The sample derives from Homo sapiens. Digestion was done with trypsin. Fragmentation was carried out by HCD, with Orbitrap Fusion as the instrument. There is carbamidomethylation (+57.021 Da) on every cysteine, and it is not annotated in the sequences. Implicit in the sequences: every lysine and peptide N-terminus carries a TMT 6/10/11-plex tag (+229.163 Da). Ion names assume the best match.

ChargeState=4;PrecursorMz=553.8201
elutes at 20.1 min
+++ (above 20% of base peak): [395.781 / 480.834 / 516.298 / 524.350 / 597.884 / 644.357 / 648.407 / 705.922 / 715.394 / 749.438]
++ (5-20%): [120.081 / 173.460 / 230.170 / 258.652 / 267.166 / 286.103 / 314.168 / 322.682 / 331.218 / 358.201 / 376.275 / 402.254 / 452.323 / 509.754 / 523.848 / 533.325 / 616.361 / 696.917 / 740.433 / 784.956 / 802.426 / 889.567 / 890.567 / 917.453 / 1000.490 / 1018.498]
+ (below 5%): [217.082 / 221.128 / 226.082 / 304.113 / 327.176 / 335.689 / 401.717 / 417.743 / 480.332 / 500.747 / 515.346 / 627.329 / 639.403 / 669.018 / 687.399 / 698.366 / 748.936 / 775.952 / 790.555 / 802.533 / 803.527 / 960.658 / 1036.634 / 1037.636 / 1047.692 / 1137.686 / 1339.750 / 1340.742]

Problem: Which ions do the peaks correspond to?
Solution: 376.275: y1 +K | 790.555: y3 +GK | 395.781: y3²⁺ | 452.323: y4²⁺ +I | 960.658: y5 +G | 480.834: y5²⁺ | 1047.692: y6 +S | 524.350: y6²⁺ | 597.884: y7²⁺ +F | 648.407: y8²⁺ +T | 705.922: y9²⁺ +D | 749.438: y10²⁺ +S | 784.956: y11²⁺ +A | 331.218: b1 +T | 402.254: b2 +A | 516.298: b3 +N | 644.357: b4 +Q | 715.394: b5 +A | 802.426: b6 +S | 917.453: b7 +D | 1018.498: b8 +T | 515.346: y6-H2O²⁺ | 639.403: y8-H2O²⁺ | 696.917: y9-H2O²⁺ | 740.433: y10-H2O²⁺ | 775.952: y11-H2O²⁺ | 627.329: b4-NH3 | 698.366: b5-NH3 | 1000.490: b8-H2O | 616.361: a4 | 687.399: a5 | 217.082: DT internal | 286.103: SDT-H2O internal | 304.113: SDT internal | 120.081: F immonium | 230.170: whole tag

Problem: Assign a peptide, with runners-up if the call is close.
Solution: TANQASDTFSGIGKK
Match probability: 99%

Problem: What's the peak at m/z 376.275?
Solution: The signal at m/z 376.275 corresponds to y1, namely the last residue (K), charge 1+.